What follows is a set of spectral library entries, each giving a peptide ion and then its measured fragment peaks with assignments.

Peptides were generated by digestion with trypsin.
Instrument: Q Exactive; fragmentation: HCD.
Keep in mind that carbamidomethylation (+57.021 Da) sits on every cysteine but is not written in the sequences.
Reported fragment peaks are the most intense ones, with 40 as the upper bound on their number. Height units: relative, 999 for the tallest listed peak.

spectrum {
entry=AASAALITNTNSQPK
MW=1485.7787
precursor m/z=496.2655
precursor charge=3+
(115.086 999) a2;(131.081 235) internal AS-CO;(143.081 806) b2
(157.133 131) internal AL-CO;(159.076 364) internal AS;(185.091 149)
(185.128 196) internal AL;(199.180 168);(212.102 285) b3-H2O
(216.097 318) internal TN;(230.113 879) b3;(244.164 824) y2
(256.164 177) internal AAL;(283.139 235) b4-H2O;(301.149 182) b4
(315.202 150);(325.186 254);(343.196 427) internal SAAL
(354.176 156) b5-H2O;(372.185 363) b5;(386.187 130) y7-NH3²⁺
(396.222 264);(414.234 194);(436.215 236) y8-H2O²⁺
(436.708 188) y8-NH3²⁺;(459.254 306) y4;(467.259 471) b6-H2O
(485.270 381) b6;(573.297 469) y5;(580.346 130) b7-H2O
(674.343 574) y6;(770.372 166) y7-H2O;(771.360 311) y7-NH3
(788.385 681) y7;(871.422 362) y8-H2O;(872.411 583) y8-NH3
(889.432 888) y8;(984.507 155) y9-H2O;(985.495 230) y9-NH3
(1002.517 207) y9
}
Match probability: 0.99

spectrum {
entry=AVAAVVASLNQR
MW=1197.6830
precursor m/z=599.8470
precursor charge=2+
(84.045 96) imm Q-NH3;(86.097 248) imm L/I;(96.774 93)
(101.071 114) imm Q;(120.081 624);(129.102 101)
(143.117 250) a2;(171.112 337) b2;(171.148 158) internal VV-CO
(175.118 201) y1;(199.143 142) internal VV;(217.133 153)
(242.149 515) b3;(245.128 93);(285.190 91) a4
(303.176 85) y2;(313.186 581) b4;(335.683 84) y6-H2O²⁺
(341.216 107) internal VAAV;(345.224 128);(379.152 168)
(384.260 89) a5;(412.254 295) b5;(417.217 86) y3
(443.682 103);(452.686 134);(515.249 154)
(515.582 200);(530.301 125) y4;(560.312 480)
(617.333 353) y5;(671.336 97);(672.375 133)
(688.371 995) y6;(723.841 196);(772.359 126)
(787.438 999) y7;(886.505 272) y8;(957.542 123) y9
(1028.578 167) y10
}
Match probability: 0.99